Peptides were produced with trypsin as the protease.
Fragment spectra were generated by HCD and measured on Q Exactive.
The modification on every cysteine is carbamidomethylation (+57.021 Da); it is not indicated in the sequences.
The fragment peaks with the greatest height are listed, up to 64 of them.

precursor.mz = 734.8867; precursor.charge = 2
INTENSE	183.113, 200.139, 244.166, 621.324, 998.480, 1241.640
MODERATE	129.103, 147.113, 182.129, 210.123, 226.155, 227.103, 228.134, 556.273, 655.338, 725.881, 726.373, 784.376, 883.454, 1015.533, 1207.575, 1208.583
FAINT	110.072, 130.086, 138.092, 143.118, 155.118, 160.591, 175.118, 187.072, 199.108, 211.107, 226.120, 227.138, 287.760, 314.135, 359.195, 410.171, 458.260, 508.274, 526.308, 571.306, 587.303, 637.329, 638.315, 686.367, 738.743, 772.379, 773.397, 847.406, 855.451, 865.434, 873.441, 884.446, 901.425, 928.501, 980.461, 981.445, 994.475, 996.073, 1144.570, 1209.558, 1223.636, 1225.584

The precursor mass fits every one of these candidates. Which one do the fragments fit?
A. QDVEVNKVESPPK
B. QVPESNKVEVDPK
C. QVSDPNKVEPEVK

B, that is, QVPESNKVEVDPK. Match counts for b and y ions: 3 for A, 14 for B and 4 for C.

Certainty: 99%
Explained peaks: [(147.113, "y1"), (244.166, "y2"), (359.195, "y3"), (458.260, "y4"), (587.303, "y5"), (686.367, "y6"), (928.501, "y8"), (1015.533, "y9"), (508.274, "y9++"), (1144.570, "y10"), (1241.640, "y11"), (621.324, "y11++"), (228.134, "b2"), (1225.584, "b11"), (129.103, "y1-H2O"), (130.086, "y1-NH3"), (226.155, "y2-H2O"), (227.138, "y2-NH3"), (1223.636, "y11-H2O"), (210.123, "b2-H2O"), (211.107, "b2-NH3"), (865.434, "b8-NH3"), (994.475, "b9-NH3"), (1207.575, "b11-H2O"), (1208.583, "b11-NH3"), (200.139, "a2"), (725.881, "precursor-H2O++"), (726.373, "precursor-NH3++"), (199.108, "internal PE-CO"), (227.103, "internal PE"), (314.135, "internal PES"), (556.273, "internal PESNK"), (655.338, "internal PESNKV")]